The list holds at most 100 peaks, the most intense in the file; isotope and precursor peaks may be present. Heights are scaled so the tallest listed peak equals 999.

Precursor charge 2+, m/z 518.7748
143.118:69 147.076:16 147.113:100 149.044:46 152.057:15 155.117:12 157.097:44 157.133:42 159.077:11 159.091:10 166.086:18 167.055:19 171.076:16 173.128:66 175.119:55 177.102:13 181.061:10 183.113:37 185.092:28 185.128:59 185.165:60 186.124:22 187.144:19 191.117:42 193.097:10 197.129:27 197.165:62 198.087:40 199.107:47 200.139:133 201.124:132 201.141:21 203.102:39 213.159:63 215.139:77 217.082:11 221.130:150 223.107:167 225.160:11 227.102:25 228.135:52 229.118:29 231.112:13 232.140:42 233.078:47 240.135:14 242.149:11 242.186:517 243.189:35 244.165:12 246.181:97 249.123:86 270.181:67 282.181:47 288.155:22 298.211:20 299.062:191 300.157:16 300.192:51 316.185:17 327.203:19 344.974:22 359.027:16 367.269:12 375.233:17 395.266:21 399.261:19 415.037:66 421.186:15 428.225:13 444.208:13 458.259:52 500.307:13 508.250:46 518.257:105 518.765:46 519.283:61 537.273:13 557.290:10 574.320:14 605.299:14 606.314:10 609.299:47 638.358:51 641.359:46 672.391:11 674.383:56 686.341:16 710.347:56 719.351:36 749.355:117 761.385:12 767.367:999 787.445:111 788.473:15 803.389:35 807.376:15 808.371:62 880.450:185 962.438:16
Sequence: (+57.02)-VIGTTFEGR (prob. 80%)
Measured neutral mass: 1035.535 Da
Peak assignments: 175.119 [y1] | 232.140 [y2] | 508.250 [y4] | 609.299 [y5] | 710.347 [y6] | 767.367 [y7] | 880.450 [y8] | 157.097 [b1] | 270.181 [b2] | 327.203 [b3] | 749.355 [y7-H2O] | 242.186 [a2] | 159.077 [int GT] | 185.092 [int TT-H2O] | 203.102 [int TT] | 221.130 [int TF-CO] | 231.112 [int TF-H2O] | 249.123 [int TF] | 243.189 [a2 isotope]

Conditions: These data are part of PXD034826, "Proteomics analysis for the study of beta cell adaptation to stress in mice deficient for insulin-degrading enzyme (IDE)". Sample species: Mus musculus. The study asks how deficiency of insulin-degrading enzyme (IDE) affects protein homeostasis and the unfolded protein response in pancreatic beta cells. Islets from three IDE knockout and three wild-type non-obese diabetic (NOD) mice were compared by label-free proteomics, each sample injected three times. Conditions of this sample: strain: NOD; material: pancreatic islets. The proteins had been digested by trypsin. For these measurements the instrument was timsTOF. Fragment peaks have been charge-reduced to 1+ wherever their charge could be determined.